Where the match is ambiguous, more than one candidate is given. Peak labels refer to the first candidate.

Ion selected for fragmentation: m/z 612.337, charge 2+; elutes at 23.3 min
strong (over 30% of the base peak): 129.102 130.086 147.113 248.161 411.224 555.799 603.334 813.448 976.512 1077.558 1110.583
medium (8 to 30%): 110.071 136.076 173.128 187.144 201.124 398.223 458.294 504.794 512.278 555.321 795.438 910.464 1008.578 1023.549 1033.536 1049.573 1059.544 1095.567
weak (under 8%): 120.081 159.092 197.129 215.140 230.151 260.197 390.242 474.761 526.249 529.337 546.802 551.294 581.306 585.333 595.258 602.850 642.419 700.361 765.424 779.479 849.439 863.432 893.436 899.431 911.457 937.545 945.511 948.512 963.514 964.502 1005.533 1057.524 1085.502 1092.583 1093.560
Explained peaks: y1 +K (147.113), y2 +T (248.161), y3 +Y (411.224), y4 +D (526.249), y6 +RL (795.438), y6++ (398.223), y7 +D (910.464), y8 +I (1023.549), y8++ (512.278), y9 +S (1110.583), y9++ (555.799), b2 +LS (201.124), b5 +IDR (585.333), b7 +LD (813.448), b8 +Y (976.512), b9 +T (1077.558), y1-H2O (129.102), y1-NH3 (130.086), y2-H2O (230.151), y7-NH3 (893.436), y8-H2O (1005.533), y9-NH3 (1093.560), b9-H2O (1059.544), a2 (173.128), a8 (948.512), precursor-H2O++ (603.334), Imm-Y (136.076)
Proposed sequence: LSIDRLDYTK (prob. 99%)
Elemental formula: C54H90N14O18
Monoisotopic mass: 1222.6558 Da
Explained intensity: 70%
Bonds covered: 9 of 9
Taxon: Cellulophaga lytica
Measured neutral mass: 1222.659 Da
Termini: one end was not made by the enzyme
Stretches of unproven order: none

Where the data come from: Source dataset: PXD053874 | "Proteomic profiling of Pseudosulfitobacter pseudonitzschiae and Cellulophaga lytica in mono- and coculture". Organisms in this study: Cellulophaga lytica and Pseudosulfitobacter pseudonitzschiae. Cleavage enzyme: trypsin. Which instrument and fragmentation? Orbitrap Exploris 480 and HCD.